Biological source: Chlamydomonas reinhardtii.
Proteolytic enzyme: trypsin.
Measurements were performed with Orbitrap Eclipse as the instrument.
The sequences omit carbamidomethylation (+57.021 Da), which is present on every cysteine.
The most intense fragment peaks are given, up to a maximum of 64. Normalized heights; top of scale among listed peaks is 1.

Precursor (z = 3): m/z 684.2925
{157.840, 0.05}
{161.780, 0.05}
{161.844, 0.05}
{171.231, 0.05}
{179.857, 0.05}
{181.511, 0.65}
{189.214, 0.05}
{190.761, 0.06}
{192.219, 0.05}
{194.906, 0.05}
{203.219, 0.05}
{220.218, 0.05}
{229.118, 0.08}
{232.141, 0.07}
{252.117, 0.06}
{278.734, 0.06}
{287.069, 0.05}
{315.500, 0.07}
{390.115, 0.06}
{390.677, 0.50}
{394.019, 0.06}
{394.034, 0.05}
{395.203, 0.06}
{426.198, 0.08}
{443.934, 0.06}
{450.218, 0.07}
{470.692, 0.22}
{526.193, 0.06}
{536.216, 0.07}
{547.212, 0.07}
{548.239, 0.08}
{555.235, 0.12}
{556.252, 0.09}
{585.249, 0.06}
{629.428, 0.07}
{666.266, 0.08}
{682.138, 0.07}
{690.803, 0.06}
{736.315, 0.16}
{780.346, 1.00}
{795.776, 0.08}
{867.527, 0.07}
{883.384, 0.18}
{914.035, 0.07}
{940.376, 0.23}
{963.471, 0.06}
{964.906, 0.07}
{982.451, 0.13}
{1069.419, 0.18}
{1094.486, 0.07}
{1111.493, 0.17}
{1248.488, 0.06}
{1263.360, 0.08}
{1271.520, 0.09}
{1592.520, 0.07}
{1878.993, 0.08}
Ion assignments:
232.141  y2
395.203  y3
555.235  y4
780.346  y6
390.677  y6^2
940.376  y7
470.692  y7^2
1069.419  y8
736.315  b6
883.384  b7
982.451  b8
1111.493  b9
556.252  b9^2
1271.520  b10
666.266  y5-NH3
426.198  b4-H2O
229.118  int(VE)
536.216  int(FVEC)
Peptide: AKDEYEFVECPQCYGR, probability 0.99
Modified residues: only the fixed ones | Calculated monoisotopic mass: 2049.8561 Da | Matched intensity: 54% | Backbone bonds with an ion: 8 of 15 | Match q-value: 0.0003 | Source protein: Uncharacterized protein (CHLRE_11g475850v5, A8JFP5) | Residues whose order the peaks leave open: A1-E6, P11-Q12, G15-R16